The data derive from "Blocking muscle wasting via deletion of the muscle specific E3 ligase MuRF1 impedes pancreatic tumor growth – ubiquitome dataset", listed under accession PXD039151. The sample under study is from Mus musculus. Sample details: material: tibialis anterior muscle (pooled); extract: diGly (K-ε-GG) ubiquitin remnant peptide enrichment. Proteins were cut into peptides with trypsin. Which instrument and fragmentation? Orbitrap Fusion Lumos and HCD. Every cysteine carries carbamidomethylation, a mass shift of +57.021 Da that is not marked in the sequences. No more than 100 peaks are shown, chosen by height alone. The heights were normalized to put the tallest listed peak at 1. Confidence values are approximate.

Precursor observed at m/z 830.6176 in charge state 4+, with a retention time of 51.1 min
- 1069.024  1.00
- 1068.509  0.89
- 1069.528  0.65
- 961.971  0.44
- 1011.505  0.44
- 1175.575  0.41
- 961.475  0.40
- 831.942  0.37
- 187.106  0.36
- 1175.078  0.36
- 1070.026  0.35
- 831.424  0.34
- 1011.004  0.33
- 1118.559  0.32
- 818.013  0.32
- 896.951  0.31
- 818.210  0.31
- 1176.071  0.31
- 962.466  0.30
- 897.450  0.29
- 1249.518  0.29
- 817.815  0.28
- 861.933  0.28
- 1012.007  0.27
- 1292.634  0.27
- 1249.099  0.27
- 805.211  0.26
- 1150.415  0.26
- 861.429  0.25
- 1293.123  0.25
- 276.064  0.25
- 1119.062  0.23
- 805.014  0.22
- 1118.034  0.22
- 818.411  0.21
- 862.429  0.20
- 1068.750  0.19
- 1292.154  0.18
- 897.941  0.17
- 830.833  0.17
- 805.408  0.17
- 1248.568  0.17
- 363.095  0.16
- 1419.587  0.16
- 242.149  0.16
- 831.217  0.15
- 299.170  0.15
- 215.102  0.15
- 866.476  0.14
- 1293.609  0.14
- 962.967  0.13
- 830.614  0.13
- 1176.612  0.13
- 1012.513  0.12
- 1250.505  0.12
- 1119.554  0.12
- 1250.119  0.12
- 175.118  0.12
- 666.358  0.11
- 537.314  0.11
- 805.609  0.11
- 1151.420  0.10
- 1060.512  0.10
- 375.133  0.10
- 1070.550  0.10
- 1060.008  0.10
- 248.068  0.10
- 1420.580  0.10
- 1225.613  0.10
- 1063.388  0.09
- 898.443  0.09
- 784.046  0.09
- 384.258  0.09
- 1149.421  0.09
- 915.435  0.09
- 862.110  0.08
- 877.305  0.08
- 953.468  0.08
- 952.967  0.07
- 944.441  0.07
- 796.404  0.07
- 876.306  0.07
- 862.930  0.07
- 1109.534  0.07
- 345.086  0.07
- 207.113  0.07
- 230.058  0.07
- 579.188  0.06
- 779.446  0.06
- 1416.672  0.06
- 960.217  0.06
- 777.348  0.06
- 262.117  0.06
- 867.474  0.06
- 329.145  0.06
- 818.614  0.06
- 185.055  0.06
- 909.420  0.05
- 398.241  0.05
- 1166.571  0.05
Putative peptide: DVCDSCSFNVDVEAPRQDSSGQSLESFKR (confidence 0.99)
Mods: only the fixed ones
Precursor mass error: -3.1 ppm
Matched intensity: 43%
Backbone bonds with an ion: 15 of 28
From protein: Myosin-binding protein C, fast-type (Mybpc2, Q5XKE0)
Residues: 138-166
Species: Mus musculus
Neutral mass: 3318.441 Da
Peak annotations: y1 175.118, y4 537.314, y5 666.358, y6 779.446, y7 866.476, y11 1225.613, y15^2 861.429, y16^2 896.951, y17^2 961.475, y18^2 1011.004, y19^2 1068.509, y20^2 1118.034, y21^2 1175.078, b2 215.102, b3 375.133, y17-NH3^2 952.967, y19-NH3^2 1060.008, y20-NH3^2 1109.534, y21-NH3^2 1166.571, a2 187.106, precursor^4 830.614, int. NVD 329.145, int. CDS-H2O 345.086, int. CDS 363.095, y15^2 iso1 861.933, y15^2 iso2 862.429, y15^2 iso3 862.930, y7 iso1 867.474, y16^2 iso1 897.450, y17-NH3^2 iso1 953.468, y17^2 iso1 961.971, y17^2 iso2 962.466, y17^2 iso3 962.967, y18^2 iso1 1011.505, y18^2 iso2 1012.007, y18^2 iso3 1012.513, y19-NH3^2 iso1 1060.512, y21^2 iso1 1175.575, y21^2 iso2 1176.071